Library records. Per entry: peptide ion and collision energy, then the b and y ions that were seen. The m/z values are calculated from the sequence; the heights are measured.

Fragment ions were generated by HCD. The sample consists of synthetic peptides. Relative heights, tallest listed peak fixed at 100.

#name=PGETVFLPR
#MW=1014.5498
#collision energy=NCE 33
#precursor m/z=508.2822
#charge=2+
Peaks
918.504	100 (y8+)
861.483	35 (y7+)
744.393	3 (b7+)
732.440	57 (y6+)
631.393	40 (y5+)
532.324	75 (y4+)
484.240	7 (b5+)
385.256	17 (y3+)
385.172	21 (b4+)
284.124	46 (b3+)
272.172	27 (y2+)
175.119	15 (y1+)
155.081	54 (b2+)
END

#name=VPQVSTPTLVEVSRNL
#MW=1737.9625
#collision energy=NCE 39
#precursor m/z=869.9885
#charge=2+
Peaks
1639.901	1 (y15+)
1542.849	10 (y14+)
1414.790	24 (y13+)
1315.722	49 (y12+)
1228.690	15 (y11+)
1127.642	82 (y10+)
1030.589	7 (y9+)
929.541	8 (y8+)
923.520	1 (b9+)
820.454	1 (y15++)
816.457	15 (y7+)
717.389	16 (y6+)
709.388	1 (b7+)
588.346	26 (y5+)
564.325	2 (y10++)
511.287	3 (b5+)
489.278	13 (y4+)
424.255	15 (b4+)
402.246	5 (y3+)
325.187	100 (b3+)
246.145	3 (y2+)
197.128	27 (b2+)
END

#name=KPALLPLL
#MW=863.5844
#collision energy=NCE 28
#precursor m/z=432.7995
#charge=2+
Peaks
733.497	48 (b7+)
620.413	11 (b6+)
523.360	100 (b5+)
455.323	4 (y4+)
410.276	10 (b4+)
342.239	15 (y3+)
310.710	13 (b6++)
297.192	1 (b3+)
262.184	2 (b5++)
245.186	7 (y2+)
226.155	2 (b2+)
132.102	28 (y1+)
END

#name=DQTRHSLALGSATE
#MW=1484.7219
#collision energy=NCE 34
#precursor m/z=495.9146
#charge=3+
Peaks
1079.559	2 (b10+)
1022.538	1 (b9+)
909.454	5 (b8+)
838.417	2 (b7+)
725.333	2 (b6+)
638.300	3 (b5+)
619.318	4 (b12++)
583.799	11 (b11++)
540.283	22 (b10++)
511.773	15 (b9++)
501.242	3 (b4+)
493.251	1 (y10++)
455.230	45 (b8++)
419.712	17 (b7++)
363.170	12 (b6++)
319.654	4 (b5++)
249.108	15 (y2+)
244.093	3 (b2+)
148.060	100 (y1+)
END

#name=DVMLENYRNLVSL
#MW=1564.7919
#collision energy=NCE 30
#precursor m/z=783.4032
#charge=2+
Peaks
1434.705	2 (b12+)
1351.704	16 (y11+)
1347.673	38 (b11+)
1248.604	49 (b10+)
1220.663	59 (y10+)
1135.520	50 (b9+)
1107.579	61 (y9+)
1021.477	12 (b8+)
978.537	34 (y8+)
864.494	12 (y7+)
702.313	2 (b6+)
701.430	14 (y6+)
676.356	2 (y11++)
624.806	20 (b10++)
588.270	5 (b5+)
568.264	9 (b9++)
511.242	4 (b8++)
459.227	15 (b4+)
346.143	76 (b3+)
318.202	6 (y3+)
219.134	100 (y2+)
215.103	96 (b2+)
132.102	21 (y1+)
END